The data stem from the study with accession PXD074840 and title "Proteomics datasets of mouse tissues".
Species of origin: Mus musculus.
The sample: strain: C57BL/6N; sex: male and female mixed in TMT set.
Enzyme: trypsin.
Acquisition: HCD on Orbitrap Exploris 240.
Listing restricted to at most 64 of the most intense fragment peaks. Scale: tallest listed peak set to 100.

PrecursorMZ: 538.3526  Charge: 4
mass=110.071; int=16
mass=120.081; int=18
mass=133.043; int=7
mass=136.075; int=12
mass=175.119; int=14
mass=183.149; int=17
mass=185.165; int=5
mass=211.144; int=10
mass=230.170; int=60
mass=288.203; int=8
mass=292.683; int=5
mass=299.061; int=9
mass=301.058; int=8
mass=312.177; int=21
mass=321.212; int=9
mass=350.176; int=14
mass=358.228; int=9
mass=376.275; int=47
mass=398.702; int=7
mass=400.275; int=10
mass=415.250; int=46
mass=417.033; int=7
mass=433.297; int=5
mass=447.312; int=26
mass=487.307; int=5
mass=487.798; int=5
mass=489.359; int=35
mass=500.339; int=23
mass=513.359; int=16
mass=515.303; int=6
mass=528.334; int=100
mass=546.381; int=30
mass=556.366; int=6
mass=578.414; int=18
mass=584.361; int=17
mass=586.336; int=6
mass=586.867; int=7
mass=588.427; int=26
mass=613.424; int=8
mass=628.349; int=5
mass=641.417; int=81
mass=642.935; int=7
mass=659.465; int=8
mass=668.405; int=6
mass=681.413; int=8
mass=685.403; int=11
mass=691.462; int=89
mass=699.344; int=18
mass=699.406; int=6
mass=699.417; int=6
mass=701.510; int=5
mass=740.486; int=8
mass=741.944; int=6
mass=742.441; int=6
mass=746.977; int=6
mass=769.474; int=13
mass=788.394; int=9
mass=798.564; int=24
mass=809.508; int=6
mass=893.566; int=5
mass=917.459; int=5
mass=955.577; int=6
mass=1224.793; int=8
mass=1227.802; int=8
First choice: [TMT6plex]-QGLLQPEK[TMT6plex]PIVLK[TMT6plex] (low); else [TMT6plex]-QGILQPEK[TMT6plex]PIVLK[TMT6plex] (low)
Leucine and isoleucine cannot be told apart here.
Ions assigned, assuming the first: 376.275 y1 | 489.359 y2 | 588.427 y3 | 701.510 y4 | 798.564 y5 | 578.414 y6²⁺ | 642.935 y7²⁺ | 691.462 y8²⁺ | 358.228 b1 | 415.250 b2 | 528.334 b3 | 641.417 b4 | 769.474 b5 | 746.977 y9-NH3²⁺ | 668.405 b8-NH3²⁺ | 500.339 a3 | 613.424 a4 | 183.149 int(PI-CO) | 211.144 int(PI) | 487.307 int(EK[TMT6plex]) | 584.361 int(PEK[TMT6plex]) | 681.413 int(PEK[TMT6plex]P) | 893.566 int(PEK[TMT6plex]PIV) | 230.170 whole tag